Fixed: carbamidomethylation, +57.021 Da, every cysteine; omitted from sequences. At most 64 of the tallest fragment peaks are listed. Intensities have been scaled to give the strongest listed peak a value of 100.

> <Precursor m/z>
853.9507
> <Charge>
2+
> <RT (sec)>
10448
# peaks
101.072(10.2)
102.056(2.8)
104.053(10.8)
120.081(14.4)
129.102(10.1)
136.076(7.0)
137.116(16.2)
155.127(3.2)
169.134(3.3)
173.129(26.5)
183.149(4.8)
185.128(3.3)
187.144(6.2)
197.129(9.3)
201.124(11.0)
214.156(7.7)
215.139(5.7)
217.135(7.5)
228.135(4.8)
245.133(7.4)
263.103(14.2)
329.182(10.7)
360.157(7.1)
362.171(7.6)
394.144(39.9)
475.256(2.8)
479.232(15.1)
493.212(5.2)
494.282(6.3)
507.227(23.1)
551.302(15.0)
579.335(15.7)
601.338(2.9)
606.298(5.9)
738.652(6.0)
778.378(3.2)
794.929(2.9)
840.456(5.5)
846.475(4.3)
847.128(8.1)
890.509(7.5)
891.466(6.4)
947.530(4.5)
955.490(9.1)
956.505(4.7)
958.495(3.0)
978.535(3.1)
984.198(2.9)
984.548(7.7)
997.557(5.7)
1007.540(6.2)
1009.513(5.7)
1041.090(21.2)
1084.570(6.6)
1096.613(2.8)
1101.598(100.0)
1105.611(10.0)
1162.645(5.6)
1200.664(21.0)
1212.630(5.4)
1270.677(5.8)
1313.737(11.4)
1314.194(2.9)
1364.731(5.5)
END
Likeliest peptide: FDMIVPILEKMQDK, good, 90%
PTMs: none; Formula: C77H127N17O22S2; Theoretical neutral mass: 1705.8783 Da; Share of listed intensity explained: 52%; Backbone bonds with an ion: 6 of 13; Organism: Homo sapiens; Residues the ladder does not order: F1-D2, P6-I7, E9-K14
Ions assigned:
101.072	imm(Q)
102.056	imm(E)
104.053	imm(M)
120.081	imm(F)
129.102	y1-H2O
169.134	int VP-CO
197.129	int VP
217.135	int MI-CO
245.133	int MI
263.103	b2
360.157	int DMI
394.144	b3
479.232	a4
507.227	b4
551.302	y9^2
606.298	b5
778.378	y6
891.466	y7
1084.570	y9-NH3
1101.598	y9
1200.664	y10

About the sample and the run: The biological material was derived from Homo sapiens. The proteins had been digested by trypsin. Spectra were acquired by HCD fragmentation.